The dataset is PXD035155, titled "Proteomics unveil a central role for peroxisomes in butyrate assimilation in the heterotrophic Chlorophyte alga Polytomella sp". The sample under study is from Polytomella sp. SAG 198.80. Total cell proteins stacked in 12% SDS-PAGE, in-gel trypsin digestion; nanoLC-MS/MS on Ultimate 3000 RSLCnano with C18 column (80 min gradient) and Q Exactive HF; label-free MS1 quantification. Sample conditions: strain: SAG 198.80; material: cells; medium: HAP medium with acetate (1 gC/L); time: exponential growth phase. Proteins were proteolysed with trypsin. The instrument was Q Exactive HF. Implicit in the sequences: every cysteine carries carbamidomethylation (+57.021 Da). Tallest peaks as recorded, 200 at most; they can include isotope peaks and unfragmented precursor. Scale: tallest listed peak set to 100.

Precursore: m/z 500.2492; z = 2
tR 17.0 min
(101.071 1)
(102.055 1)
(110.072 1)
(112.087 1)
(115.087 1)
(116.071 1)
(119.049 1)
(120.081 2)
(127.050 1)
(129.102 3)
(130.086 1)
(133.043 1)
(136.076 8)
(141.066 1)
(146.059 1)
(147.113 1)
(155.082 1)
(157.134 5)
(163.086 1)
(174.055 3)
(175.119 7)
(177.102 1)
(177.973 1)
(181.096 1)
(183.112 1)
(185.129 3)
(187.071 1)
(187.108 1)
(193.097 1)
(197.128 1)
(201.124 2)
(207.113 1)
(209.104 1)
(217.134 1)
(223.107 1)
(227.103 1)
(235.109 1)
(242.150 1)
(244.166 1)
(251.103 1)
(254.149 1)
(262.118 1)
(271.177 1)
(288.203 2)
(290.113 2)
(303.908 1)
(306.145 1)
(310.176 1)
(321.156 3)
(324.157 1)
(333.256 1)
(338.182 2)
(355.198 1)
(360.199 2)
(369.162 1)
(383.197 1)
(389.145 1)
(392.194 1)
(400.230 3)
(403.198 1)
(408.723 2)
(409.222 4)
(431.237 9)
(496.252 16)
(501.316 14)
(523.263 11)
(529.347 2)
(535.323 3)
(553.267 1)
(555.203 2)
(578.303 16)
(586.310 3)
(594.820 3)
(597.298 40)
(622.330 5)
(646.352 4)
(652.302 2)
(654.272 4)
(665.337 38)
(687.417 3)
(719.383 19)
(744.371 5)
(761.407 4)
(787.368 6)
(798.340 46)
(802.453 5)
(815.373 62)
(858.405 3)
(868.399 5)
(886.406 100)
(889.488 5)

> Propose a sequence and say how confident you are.
1. LAW(diox)TSAYR (prob. 90%)

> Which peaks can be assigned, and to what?
y1: 175.119
y2: 338.182
y3: 409.222
y4: 496.252
y5: 597.298
y6: 815.373
y7: 886.406
b2: 185.129
b3: 403.198
y2-NH3: 321.156
y3-NH3: 392.194
y6-NH3: 798.340
y7-H2O: 868.399
a2: 157.134
AY-CO internal: 207.113
AY internal: 235.109
AW(diox)-CO internal: 262.118
AW(diox) internal: 290.113
imm. R-NH3: 112.087
imm. Y: 136.076